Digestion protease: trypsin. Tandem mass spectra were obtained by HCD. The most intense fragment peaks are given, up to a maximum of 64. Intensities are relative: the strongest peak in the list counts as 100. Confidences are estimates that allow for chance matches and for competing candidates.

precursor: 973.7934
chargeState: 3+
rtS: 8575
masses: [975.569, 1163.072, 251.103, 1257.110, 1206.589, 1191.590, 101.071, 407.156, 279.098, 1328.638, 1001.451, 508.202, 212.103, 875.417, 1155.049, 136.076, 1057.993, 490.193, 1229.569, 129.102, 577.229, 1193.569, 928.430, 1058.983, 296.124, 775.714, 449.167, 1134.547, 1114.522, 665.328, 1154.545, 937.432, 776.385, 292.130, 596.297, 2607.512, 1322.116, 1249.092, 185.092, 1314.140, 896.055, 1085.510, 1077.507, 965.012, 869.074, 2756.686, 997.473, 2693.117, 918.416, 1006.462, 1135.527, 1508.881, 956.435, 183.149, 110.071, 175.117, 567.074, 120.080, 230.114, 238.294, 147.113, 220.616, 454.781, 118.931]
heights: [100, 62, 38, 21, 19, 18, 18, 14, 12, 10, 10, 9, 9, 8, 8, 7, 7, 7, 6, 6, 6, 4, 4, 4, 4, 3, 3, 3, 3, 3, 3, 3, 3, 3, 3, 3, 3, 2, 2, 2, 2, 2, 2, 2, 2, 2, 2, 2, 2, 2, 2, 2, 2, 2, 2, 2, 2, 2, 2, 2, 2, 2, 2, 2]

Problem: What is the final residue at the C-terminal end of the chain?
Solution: Lysine (K).

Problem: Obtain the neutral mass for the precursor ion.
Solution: 2918.358 Da, the result of (m/z minus 1.00728) times 3.

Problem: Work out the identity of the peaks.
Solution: imm Q (101.071), imm H (110.071), y1-H2O (129.102), imm Y (136.076), y1 (147.113), internal SP (185.092), internal QT-H2O (212.103), internal QT (230.114), a2 (251.103), b2 (279.098), internal YQ (292.130), b3 (407.156), b4-H2O (490.193), b4 (508.202), b5-H2O (577.229), y10^2 (596.297), y16-NH3^2 (928.430), y8 (997.473), y17^2 (1001.451), y18^2 (1057.993), y9-NH3 (1077.507), y19^2 (1114.522), y20-NH3^2 (1154.545), y20-NH3^2 isotope (1155.049), y20^2 (1163.072), y10 (1191.590), b21^2 (1206.589), y22^2 (1257.110), y11 (1328.638)

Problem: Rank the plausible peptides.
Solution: DYQTSPLLETQAEDHPPRLYGC[Carbamidomethyl]SNK
Assignment confidence: confident, 99%

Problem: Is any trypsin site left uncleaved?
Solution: 1 missed, following R18.

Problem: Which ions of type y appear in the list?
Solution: y1, y8, y10, y11, y17, y18, y19, y20 and y22.

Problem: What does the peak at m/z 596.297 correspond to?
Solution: For m/z 596.297, the assignment is y10^2: the last 10 residues (PPRLYGCSNK), charge 2+.